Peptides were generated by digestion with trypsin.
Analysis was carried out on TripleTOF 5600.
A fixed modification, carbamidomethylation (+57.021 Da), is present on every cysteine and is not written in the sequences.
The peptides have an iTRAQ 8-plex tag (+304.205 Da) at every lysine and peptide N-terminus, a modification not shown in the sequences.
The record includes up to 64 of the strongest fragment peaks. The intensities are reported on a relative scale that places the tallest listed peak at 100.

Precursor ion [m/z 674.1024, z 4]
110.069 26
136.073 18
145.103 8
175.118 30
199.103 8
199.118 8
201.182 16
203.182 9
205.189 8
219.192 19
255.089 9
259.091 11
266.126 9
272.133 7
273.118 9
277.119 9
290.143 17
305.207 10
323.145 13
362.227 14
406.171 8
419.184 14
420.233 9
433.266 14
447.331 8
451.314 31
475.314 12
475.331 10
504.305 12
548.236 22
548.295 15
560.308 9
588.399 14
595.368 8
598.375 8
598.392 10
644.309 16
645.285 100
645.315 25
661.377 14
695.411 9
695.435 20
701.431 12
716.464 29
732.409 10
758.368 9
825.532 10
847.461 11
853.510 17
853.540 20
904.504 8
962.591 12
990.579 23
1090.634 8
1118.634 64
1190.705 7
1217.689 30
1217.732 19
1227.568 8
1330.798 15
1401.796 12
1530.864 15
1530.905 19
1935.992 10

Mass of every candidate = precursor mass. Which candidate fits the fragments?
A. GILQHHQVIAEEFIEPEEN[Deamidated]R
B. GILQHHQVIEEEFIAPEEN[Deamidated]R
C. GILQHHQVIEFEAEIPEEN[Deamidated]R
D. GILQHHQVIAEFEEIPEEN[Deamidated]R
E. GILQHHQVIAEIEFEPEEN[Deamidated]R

Result: D, GILQHHQVIAEFEEIPEEN[Deamidated]R. Match counts for b and y ions: 16 for A, 14 for B, 16 for C, 18 for D and 16 for E.

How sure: very strong
Peak identities: 175.118 = y1, 290.143 = y2, 419.184 = y3, 548.236 = y4, 645.285 = y5, 323.145 = y5(2+), 758.368 = y6, 475.314 = b2, 588.399 = b3, 716.464 = b4, 853.510 = b5, 990.579 = b6, 1118.634 = b7, 1217.689 = b8, 1330.798 = b9, 701.431 = b10(2+), 1530.864 = b11, 1935.992 = b14, 272.133 = y2-H2O, 273.118 = y2-NH3, 447.331 = a2, 1090.634 = a7, 259.091 = internal EE, 266.126 = internal QH, 277.119 = internal EF, 110.069 = Imm-H